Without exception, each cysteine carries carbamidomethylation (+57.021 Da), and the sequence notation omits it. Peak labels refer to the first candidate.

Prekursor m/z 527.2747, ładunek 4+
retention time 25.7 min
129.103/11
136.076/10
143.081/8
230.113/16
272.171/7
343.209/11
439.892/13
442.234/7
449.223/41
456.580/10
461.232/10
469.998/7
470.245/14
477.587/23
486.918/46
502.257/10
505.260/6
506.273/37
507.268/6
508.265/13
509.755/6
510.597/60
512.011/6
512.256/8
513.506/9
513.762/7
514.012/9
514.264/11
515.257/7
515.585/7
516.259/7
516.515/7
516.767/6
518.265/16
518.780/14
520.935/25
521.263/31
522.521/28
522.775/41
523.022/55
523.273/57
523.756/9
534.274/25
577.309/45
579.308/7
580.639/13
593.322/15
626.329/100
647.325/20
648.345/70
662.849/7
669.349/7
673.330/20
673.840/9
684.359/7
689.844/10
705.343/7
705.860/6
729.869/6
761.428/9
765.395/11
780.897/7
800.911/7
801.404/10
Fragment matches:
ion	m/z
immonium Y	136.08
internal AA	143.08
b2	230.11
y2	272.17
y3	343.21
b11+++	449.22
y8++	461.23
y16++++	470.00
y16++++ 13C	470.25
b12+++	486.92
y4	506.27
b13+++	510.60
precursor-H2O++++	522.78
precursor-NH3++++	523.02
precursor-NH3++++ 13C	523.27
b14+++	534.27
y5	577.31
y15+++	580.64
b10++	593.32
y16+++	626.33
y6	648.35
b11++	673.33
b12++	729.87
y7	761.43
b13++	765.40
b14++	800.91
Proposed sequence: TQHVQRQVAHCLAAYAPR (99%)
Modified residues: only the fixed ones | Mass error: -0.2 ppm | Observed mass: 2105.070 Da

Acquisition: Conditions of this sample: run type: standard. Fragmented using HCD. The peptides are synthetic standards.